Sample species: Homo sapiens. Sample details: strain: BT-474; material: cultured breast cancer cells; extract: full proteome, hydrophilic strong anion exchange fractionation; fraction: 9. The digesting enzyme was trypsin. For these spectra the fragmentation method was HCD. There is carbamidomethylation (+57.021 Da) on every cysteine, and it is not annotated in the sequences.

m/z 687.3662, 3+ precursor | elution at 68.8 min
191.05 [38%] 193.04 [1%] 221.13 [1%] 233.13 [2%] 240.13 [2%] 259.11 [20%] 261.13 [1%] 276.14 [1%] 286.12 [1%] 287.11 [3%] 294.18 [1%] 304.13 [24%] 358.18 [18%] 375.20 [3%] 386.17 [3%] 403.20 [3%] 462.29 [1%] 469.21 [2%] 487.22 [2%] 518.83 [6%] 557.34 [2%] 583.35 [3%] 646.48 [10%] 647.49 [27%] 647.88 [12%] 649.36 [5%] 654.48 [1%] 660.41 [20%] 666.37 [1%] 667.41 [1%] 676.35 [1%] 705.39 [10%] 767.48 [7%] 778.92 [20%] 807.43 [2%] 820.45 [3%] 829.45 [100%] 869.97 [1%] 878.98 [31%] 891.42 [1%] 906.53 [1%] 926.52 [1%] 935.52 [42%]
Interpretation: [Carbamyl]-M[Oxidation]LVTFDEELRPLPVSVR
Assignment confidence: very high
Formula: C91H150N24O28S
Precursor error: -0.2 ppm
Share of listed intensity explained: 71%
Precursor neutral mass: 2059.077 Da
Residues the ladder does not order: P11-L12, P13-R17
Marked peaks: 829.45 y14^2+, 935.52 y16^2+, 191.05 b1, 878.98 y15^2+, 304.13 b2, 778.92 y13^2+, 647.88 y11^2+, 705.39 y12^2+, 767.48 y7, 518.83 y9^2+, 403.20 b3, 583.35 y10^2+, 375.20 a3, 820.45 y14-H2O^2+, 557.34 y5, 240.13 b2-CH4SO, 926.52 y16-H2O^2+, 462.29 y8^2+, 869.97 y15-H2O^2+, 286.12 b2-H2O, 276.14 a2